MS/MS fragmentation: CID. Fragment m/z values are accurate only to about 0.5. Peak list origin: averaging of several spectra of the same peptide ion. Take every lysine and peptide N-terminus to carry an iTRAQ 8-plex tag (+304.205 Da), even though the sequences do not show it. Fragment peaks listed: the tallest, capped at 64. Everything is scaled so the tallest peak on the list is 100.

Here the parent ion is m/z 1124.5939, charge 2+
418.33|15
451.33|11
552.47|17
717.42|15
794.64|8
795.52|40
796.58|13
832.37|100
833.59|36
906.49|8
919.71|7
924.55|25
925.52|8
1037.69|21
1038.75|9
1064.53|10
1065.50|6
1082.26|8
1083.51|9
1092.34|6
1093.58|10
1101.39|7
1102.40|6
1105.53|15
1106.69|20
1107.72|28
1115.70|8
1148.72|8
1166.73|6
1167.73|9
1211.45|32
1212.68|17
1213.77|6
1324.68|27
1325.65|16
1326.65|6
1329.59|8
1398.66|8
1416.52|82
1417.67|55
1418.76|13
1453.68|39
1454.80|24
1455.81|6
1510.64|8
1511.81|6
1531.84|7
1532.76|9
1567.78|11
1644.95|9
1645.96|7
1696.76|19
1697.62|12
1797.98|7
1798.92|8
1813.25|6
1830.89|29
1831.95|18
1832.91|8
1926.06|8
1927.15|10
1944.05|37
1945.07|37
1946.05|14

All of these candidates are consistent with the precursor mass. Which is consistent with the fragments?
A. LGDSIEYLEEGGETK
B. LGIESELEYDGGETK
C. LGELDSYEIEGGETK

The peptide is LGELDSYEIEGGETK (C). Count of matched b and y ions: 16 for A, 12 for B and 23 for C.

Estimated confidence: confident, 99%
Peaks accounted for: 832.37: b5; 1416.52: y10; 1417.67: y10 isotope; 795.52: y5; 1453.68: b10; 1211.45: b8; 1830.89: y14; 1324.68: b9; 924.55: y6; 1454.80: b10 isotope; 1037.69: y7; 1696.76: b13; 1831.95: y14 isotope; 552.47: y2; 1325.65: b9 isotope; 418.33: b1; 717.42: b4; 796.58: y5 isotope; 1697.62: b13 isotope; 451.33: y1; 1567.78: b12; 1064.53: b7-H2O; 1644.95: y12; 1038.75: y7 isotope; 1329.59: y9; 1798.92: b14 isotope; 1115.70: prec-H2O++; 1398.66: y10-H2O; 1148.72: y8-H2O; 906.49: y6-H2O; 925.52: y6 isotope; 1510.64: b11; 1797.98: b14; 1531.84: y11; 919.71: b6; 1645.96: y12 isotope; 1511.81: b11 isotope; 1166.73: y8; 1065.50: b7-H2O isotope